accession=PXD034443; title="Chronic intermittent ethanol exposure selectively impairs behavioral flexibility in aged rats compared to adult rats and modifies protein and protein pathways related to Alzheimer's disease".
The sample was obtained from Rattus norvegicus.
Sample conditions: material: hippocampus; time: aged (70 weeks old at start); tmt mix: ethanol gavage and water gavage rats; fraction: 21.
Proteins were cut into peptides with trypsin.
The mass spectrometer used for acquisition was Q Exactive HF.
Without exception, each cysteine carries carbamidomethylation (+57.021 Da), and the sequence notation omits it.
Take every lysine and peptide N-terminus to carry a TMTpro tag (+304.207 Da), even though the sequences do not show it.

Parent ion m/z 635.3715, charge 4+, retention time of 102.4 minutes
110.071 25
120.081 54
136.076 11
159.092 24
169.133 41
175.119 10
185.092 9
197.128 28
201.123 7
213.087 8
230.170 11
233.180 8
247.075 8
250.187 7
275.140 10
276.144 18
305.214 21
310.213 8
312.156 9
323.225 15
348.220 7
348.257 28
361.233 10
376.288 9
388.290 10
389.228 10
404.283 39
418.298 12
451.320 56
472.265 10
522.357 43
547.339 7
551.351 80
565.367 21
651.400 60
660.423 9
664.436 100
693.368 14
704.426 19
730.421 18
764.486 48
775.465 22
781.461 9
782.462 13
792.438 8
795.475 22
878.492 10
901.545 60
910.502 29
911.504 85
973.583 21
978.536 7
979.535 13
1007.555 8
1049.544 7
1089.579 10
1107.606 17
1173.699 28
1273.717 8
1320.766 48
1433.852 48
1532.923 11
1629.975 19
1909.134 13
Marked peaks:
- 110.07: imm H
- 120.08: imm F
- 169.13: internal PV-CO
- 185.09: internal DP-CO
- 197.13: internal PV
- 201.12: internal TV
- 213.09: internal DP
- 247.08: internal MD
- 305.21: whole tag
- 310.21: internal PVI
- 312.16: internal DPV
- 376.29: a1
- 404.28: b1
- 451.32: y1
- 522.36: y2
- 551.35: b2
- 651.40: y3
- 664.44: b3
- 764.49: y4
- 795.48: b4
- 901.55: y5
- 910.50: b5
- 1007.56: b6
Sequences that fit: {"VFLMDPVIFTVAHLEAK": "confident, 99%"}
Modifications: only the fixed ones | Calculated mass: 2537.4577 Da | Matched intensity: 53% | Bonds covered: 11 of 16 | Source protein: Adhesion G protein-coupled receptor L1 (Adgrl1, O88917) | Protein positions: 778-794 | Taxon: Rattus norvegicus | Order not fixed by the main ion series: V7-A12